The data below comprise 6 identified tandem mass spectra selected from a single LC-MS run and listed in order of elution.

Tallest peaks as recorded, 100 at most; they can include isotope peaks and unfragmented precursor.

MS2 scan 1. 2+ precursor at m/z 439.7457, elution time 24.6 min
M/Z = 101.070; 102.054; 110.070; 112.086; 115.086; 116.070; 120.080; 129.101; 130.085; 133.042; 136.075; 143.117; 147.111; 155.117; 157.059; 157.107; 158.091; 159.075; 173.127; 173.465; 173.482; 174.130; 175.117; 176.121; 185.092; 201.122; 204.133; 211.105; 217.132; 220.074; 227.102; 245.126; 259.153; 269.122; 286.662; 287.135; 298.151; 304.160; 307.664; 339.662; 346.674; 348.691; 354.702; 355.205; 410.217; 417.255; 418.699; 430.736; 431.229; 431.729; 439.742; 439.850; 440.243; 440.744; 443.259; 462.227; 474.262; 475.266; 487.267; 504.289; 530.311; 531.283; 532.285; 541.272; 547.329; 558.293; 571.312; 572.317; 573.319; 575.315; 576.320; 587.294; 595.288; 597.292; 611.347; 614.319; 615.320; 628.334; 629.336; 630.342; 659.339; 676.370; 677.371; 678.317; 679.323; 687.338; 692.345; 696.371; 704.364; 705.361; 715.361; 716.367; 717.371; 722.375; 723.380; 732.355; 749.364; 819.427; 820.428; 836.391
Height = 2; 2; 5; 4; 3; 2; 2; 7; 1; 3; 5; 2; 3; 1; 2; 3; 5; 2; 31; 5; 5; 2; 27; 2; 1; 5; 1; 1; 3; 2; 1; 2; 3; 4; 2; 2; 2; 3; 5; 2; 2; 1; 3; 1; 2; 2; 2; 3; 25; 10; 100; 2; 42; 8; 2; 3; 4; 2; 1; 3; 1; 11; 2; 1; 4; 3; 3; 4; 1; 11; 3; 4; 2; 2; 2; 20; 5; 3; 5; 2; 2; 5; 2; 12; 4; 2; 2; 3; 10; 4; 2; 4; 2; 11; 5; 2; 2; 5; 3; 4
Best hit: RFLSAER [0.99]
Explained intensity: 54%
Ions assigned: immonium E 102.054; immonium R-NH3 112.086; immonium F 120.080; y1-H2O 157.107; y1-NH3 158.091; y1 175.117; y1 13C 176.121; y2-NH3 287.135; y2 304.160; b3 417.255; precursor-H2O++ 430.736; precursor-NH3++ 431.229; precursor-NH3++ 13C 431.729; precursor++ 439.742; precursor++ 13C 440.243; precursor++ 13C2 440.744; y4 462.227; b4-NH3 487.267; b4 504.289; b5-NH3 558.293; y5 575.315; y5 13C 576.320; a6 676.370; a6 13C 677.371; b6-NH3 687.338; b6 704.364; b6 13C 705.361; y6 722.375; y6 13C 723.380

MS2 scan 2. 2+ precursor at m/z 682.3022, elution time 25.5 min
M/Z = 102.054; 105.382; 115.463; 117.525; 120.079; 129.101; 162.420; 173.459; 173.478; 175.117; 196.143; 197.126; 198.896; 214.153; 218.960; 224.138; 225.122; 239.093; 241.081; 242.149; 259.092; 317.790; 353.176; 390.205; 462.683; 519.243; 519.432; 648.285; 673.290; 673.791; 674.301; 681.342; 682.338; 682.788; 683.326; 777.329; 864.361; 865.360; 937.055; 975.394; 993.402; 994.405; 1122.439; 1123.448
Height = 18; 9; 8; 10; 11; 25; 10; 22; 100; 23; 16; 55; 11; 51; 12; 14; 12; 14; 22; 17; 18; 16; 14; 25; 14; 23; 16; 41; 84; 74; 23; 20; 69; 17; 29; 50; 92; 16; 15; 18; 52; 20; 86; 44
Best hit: QLEESEEESQR [0.99]
Explained intensity: 61%
Ions assigned: immonium E 102.054; y1 175.117; a2 214.153; b2-H2O 224.138; b2-NH3 225.122; internal EE-H2O 241.081; b2 242.149; internal EE 259.092; b3-H2O 353.176; y3 390.205; y4 519.243; y5 648.285; precursor-H2O++ 673.290; precursor-H2O++ 13C 673.791; y6 777.329; y7 864.361; y7 13C 865.360; y8-H2O 975.394; y8 993.402; y8 13C 994.405; y9 1122.439; y9 13C 1123.448

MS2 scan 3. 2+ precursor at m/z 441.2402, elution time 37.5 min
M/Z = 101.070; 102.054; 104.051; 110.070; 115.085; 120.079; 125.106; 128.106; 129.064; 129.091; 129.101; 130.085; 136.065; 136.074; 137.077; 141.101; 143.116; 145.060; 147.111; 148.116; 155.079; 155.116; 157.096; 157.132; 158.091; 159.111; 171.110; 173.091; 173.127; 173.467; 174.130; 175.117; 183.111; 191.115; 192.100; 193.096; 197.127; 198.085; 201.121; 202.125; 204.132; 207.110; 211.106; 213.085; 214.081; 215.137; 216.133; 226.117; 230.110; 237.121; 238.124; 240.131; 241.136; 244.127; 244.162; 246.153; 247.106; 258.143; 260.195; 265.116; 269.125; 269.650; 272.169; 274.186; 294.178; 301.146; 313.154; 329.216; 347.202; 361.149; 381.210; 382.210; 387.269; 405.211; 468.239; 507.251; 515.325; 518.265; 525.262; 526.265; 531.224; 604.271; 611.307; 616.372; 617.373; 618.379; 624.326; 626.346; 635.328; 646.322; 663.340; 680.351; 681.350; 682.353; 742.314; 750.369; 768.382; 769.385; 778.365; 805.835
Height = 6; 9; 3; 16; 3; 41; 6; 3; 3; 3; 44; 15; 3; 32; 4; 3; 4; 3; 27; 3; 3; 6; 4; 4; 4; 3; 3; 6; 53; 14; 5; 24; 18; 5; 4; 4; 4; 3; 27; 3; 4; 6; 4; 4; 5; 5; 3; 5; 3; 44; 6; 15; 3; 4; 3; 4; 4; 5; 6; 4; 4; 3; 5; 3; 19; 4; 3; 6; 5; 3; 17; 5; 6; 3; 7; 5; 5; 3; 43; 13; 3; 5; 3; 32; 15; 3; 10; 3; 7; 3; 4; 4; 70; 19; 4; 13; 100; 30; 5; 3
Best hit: LSGVGSSFK [0.99]
Explained intensity: 60%
Ions assigned: immonium F 120.079; y1-H2O 129.101; y1-NH3 130.085; internal SG 145.060; y1 147.111; y1 13C 148.116; internal GV 157.096; a2 173.127; a2 13C 174.130; b2-H2O 183.111; b2 201.121; b2 13C 202.125; internal SGV-H2O 226.117; b3-H2O 240.131; b3-H2O 13C 241.136; internal SGV 244.127; b3 258.143; y2 294.178; internal SGVG 301.146; y3 381.210; y3 13C 382.210; y4 468.239; y5-H2O 507.251; y5 525.262; y5 13C 526.265; y6 624.326; y7-H2O 663.340; y7 681.350; y7 13C 682.353; y8-H2O 750.369; y8 768.382; y8 13C 769.385

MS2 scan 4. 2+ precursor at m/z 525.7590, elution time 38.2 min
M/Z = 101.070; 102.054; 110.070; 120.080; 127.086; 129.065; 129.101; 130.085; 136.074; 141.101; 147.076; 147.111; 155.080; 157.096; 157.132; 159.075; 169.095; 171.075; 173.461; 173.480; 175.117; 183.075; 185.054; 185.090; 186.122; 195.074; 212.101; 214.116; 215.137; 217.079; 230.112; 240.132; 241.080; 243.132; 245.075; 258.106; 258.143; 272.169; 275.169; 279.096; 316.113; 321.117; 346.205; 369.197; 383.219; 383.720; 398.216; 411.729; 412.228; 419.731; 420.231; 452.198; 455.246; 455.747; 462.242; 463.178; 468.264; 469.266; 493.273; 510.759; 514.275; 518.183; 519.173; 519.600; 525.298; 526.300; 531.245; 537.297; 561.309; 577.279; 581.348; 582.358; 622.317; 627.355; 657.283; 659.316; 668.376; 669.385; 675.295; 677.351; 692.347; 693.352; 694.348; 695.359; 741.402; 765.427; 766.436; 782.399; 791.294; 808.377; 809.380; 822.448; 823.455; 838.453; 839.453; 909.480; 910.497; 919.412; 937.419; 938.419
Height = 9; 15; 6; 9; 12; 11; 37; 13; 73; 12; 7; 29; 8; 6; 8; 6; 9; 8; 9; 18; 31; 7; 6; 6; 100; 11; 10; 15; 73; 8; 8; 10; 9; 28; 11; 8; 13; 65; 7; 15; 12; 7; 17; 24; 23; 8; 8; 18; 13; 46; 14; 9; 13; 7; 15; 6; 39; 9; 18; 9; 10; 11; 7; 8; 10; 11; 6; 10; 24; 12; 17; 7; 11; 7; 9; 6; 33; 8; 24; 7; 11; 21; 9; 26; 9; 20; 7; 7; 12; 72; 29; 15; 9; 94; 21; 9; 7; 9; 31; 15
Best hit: LEDAEFAQK [0.99]
Explained intensity: 27%
Ions assigned: immonium Q 101.070; immonium E 102.054; immonium F 120.080; y1-H2O 129.101; y1-NH3 130.085; y1 147.111; a2 215.137; b2 243.132; y2-NH3 258.143; y2 275.169; internal EDA 316.113; y3 346.205; internal DAEF 463.178; y4 493.273; y5 622.317; y6 693.352; y7 808.377; y7 13C 809.380; y8-H2O 919.412; y8 937.419; y8 13C 938.419

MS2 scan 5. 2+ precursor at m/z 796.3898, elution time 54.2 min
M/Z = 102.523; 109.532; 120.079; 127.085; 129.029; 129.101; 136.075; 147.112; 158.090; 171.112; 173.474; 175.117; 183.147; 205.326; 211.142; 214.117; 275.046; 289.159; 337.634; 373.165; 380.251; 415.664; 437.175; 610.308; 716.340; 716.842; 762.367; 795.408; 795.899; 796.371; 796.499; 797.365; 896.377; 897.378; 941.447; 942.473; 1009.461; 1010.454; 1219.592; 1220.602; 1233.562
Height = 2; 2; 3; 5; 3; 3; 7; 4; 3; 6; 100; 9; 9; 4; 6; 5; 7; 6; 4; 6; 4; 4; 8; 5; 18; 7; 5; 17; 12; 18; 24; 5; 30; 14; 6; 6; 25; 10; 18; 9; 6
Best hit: VGDTPIIGSGGYADNR [0.90]
Explained intensity: 29%
Ions assigned: a2 129.101; immonium Y 136.075; y1-NH3 158.090; y1 175.117; y2 289.159; b4 373.165; y9 896.377; y9 13C 897.378; y10 1009.461; y12 1219.592; y12 13C 1220.602

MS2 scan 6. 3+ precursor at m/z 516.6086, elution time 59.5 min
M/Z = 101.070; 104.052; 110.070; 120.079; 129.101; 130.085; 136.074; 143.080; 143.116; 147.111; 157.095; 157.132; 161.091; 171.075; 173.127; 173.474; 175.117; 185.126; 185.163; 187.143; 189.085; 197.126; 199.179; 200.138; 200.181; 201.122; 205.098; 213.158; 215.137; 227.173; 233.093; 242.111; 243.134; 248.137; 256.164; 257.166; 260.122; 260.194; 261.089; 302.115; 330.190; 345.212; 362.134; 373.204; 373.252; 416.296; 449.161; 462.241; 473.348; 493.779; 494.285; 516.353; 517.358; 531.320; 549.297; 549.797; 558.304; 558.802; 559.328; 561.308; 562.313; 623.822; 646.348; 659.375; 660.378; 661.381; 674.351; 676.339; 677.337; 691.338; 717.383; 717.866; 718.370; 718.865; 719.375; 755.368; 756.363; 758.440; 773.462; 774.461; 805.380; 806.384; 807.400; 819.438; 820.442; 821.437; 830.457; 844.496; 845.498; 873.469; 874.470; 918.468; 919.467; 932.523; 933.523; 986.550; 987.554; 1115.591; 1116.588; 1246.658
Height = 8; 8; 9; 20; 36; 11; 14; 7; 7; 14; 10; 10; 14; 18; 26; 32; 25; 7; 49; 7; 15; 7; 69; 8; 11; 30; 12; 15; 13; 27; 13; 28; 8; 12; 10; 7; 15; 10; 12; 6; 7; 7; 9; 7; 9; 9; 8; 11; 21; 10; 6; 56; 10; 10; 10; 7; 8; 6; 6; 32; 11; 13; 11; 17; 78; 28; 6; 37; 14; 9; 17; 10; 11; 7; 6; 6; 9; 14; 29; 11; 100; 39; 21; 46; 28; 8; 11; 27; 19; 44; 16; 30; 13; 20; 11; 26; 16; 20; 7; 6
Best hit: ISTMEIDVQDLKR [0.99]
Explained intensity: 23%
Ions assigned: immonium Q 101.070; immonium M 104.052; a2 173.127; y1 175.117; y3-NH3++ 200.138; b2 201.122; y5++ 330.190; internal TME 362.134; y3 416.296; y8++ 493.779; y8++ 13C 494.285; y4 531.320; y9-H2O++ 549.297; y9-H2O++ 13C 549.797; y9++ 558.304; y9++ 13C 558.802; y10++ 623.822; y5 659.375; y11++ 674.351; y12++ 717.866; y12++ 13C 718.370; y12++ 13C2 718.865; y6 758.440; y7 873.469; y7 13C 874.470; y8 986.550; y8 13C 987.554; y9 1115.591; y9 13C 1116.588; y10 1246.658
Likely interfering peptide: ILEGMDVVR (2+), giving b2 227.173; y3 373.252; y6 676.339; y7 805.380; y8 918.468

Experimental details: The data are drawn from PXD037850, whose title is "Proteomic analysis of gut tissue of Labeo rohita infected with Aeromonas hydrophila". Organism: Labeo rohita. Sample conditions: material: intestine tissue; treatment: vehicle (PBS injection); time: 48 hours post infection. Cleavage enzyme: trypsin. Run on Orbitrap Fusion, fragmented with HCD.